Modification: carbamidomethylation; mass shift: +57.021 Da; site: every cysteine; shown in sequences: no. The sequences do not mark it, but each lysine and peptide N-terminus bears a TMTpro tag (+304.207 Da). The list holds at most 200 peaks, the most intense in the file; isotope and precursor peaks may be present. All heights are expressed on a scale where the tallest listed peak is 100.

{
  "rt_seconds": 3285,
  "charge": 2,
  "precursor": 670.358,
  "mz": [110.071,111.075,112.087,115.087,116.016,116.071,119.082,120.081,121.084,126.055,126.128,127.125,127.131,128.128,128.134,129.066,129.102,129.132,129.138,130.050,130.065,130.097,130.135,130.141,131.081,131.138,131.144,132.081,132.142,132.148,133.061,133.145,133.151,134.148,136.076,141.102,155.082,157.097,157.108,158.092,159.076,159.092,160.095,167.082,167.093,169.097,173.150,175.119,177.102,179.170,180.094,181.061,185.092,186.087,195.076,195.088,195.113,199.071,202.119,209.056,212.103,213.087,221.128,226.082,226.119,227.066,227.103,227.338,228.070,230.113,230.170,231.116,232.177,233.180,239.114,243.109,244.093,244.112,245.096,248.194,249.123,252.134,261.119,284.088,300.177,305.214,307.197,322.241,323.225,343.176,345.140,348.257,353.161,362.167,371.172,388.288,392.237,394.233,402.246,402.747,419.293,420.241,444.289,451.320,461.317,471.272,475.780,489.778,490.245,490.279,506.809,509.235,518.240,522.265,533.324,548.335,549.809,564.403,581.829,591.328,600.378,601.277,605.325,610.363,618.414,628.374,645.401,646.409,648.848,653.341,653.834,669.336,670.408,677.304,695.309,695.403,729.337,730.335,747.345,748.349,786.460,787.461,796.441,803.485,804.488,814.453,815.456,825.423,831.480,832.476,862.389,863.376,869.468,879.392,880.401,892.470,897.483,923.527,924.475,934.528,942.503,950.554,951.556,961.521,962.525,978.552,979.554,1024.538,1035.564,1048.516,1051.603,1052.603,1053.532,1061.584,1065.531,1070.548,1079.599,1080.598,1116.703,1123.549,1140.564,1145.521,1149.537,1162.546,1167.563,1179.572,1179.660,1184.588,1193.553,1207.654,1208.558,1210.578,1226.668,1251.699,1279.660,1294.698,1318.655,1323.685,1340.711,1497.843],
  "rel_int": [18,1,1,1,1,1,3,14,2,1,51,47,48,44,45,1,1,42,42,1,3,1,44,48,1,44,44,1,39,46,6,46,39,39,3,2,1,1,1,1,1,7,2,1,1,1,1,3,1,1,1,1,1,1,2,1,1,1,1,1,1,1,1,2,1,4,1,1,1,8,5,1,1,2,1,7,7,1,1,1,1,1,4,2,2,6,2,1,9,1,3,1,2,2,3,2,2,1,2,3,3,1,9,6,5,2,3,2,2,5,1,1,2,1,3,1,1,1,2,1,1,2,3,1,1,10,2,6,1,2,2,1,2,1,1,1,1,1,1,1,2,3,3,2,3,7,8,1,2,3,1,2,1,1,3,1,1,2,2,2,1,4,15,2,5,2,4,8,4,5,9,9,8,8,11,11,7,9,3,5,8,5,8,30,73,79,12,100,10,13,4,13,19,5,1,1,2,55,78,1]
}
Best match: RPSWFTQN
ID confidence: probable
Modified residues: only the fixed ones
Molecular formula: C55[13C]7H91N15[15N]2O16
Bond coverage: 6 of 7
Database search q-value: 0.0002
Protein match: Large ribosomal subunit protein bL32m (Mrpl32, D4AEG6)
Residues: 253-260
Order not fixed by the main ion series: P2-S3
Fragment matches: reporter = 126.128; reporter = 130.141; reporter = 127.131; reporter = 127.125; reporter = 133.145; reporter = 132.148; reporter = 128.134; reporter = 131.138; reporter = 128.128; reporter = 130.135; reporter = 131.144; reporter = 129.138; reporter = 129.132; reporter = 132.142; reporter = 134.148; reporter = 133.151; imm F = 120.081; b7 = 1207.654; a7 = 1179.660; b3-NH3 = 628.374; a6 M+1 = 1052.603; a6 = 1051.603; b6-H2O = 1061.584; y2-H2O = 243.109; b4-NH3 = 814.453; imm W = 159.092; y2-NH3 = 244.093; b6 = 1079.599; tag ion = 305.214; b1 = 461.317; y2 = 261.119; a5 = 950.554; y3-NH3 = 345.140; a4 M+1 = 804.488; a4 = 803.485; b5²⁺ = 489.778; b3 = 645.401; b5 = 978.552; y3 = 362.167; b4 = 831.480; imm F M+1 = 121.084; b5-NH3 = 961.521; imm W M+1 = 160.095; y7 = 879.392; imm R-NH3 = 112.087; y4 = 509.235; y2-H2O M+1 = 244.112; y5 = 695.309; y2-NH3 M+1 = 245.096; y5-H2O = 677.304

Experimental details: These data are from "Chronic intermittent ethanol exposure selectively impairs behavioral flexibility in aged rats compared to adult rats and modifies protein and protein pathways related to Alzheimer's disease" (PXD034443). The specimen is from Rattus norvegicus. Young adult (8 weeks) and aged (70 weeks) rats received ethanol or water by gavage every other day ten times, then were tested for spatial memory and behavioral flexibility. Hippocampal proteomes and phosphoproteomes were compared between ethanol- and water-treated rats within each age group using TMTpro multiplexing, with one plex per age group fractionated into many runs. Sample details: material: hippocampus; time: young adult (8 weeks old at start); tmt mix: ethanol gavage and water gavage rats; fraction: 10. Digestion was done with trypsin. Analysis was carried out on Q Exactive HF.